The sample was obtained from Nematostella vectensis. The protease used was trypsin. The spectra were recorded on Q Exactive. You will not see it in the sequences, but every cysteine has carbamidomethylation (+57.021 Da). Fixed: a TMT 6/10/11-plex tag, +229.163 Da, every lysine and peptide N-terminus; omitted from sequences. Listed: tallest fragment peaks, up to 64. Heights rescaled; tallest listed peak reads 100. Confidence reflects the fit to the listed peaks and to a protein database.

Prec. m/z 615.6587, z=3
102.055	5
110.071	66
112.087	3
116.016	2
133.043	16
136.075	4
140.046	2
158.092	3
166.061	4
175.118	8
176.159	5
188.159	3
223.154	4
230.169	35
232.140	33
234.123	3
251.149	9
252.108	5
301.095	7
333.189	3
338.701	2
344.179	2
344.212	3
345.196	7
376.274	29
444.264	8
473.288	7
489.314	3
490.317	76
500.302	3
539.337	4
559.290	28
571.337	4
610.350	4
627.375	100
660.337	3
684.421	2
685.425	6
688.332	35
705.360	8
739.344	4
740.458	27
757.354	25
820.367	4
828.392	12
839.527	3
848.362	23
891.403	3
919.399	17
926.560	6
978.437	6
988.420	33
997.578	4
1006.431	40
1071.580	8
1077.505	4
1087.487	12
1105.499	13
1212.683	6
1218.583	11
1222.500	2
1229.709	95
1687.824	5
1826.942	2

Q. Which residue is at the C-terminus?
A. Lysine [K].

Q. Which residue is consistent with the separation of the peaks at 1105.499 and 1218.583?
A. A difference of 113.084 is observed; it matches leucine or isoleucine (L/I), residue mass 113.084.

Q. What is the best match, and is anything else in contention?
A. DVDECASVLHNK
Assignment confidence: almost certain
Also possible: none in contention

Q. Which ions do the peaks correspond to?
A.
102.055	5 [imm(E)]
110.071	66 [imm(H)]
112.087	3 [unknown]
116.016	2 [unknown]
133.043	16 [imm(C(cam))]
136.075	4 [unknown]
140.046	2 [unknown]
158.092	3 [unknown]
166.061	4 [unknown]
175.118	8 [unknown]
176.159	5 [unknown]
188.159	3 [unknown]
223.154	4 [LH-CO internal]
230.169	35 [cleaved tag]
232.140	33 [unknown]
234.123	3 [unknown]
251.149	9 [LH internal]
252.108	5 [HN internal]
301.095	7 [unknown]
333.189	3 [unknown]
338.701	2 [unknown]
344.179	2 [unknown]
344.212	3 [unknown]
345.196	7 [b1]
376.274	29 [y1]
444.264	8 [b2]
473.288	7 [y2-NH3]
489.314	3 [unknown]
490.317	76 [y2]
500.302	3 [unknown]
539.337	4 [unknown]
559.290	28 [b3]
571.337	4 [unknown]
610.350	4 [y3-NH3]
627.375	100 [y3]
660.337	3 [a4]
684.421	2 [unknown]
685.425	6 [unknown]
688.332	35 [b4]
705.360	8 [unknown]
739.344	4 [unknown]
740.458	27 [y4]
757.354	25 [unknown]
820.367	4 [a5]
828.392	12 [unknown]
839.527	3 [y5]
848.362	23 [b5]
891.403	3 [a6]
919.399	17 [b6]
926.560	6 [y6]
978.437	6 [a7]
988.420	33 [b7-H2O]
997.578	4 [unknown]
1006.431	40 [b7]
1071.580	8 [unknown]
1077.505	4 [a8]
1087.487	12 [b8-H2O]
1105.499	13 [b8]
1212.683	6 [unknown]
1218.583	11 [b9]
1222.500	2 [unknown]
1229.709	95 [unknown]
1687.824	5 [unknown]
1826.942	2 [unknown]

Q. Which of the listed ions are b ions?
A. b1, b2, b3, b4, b5, b6, b7, b8 and b9.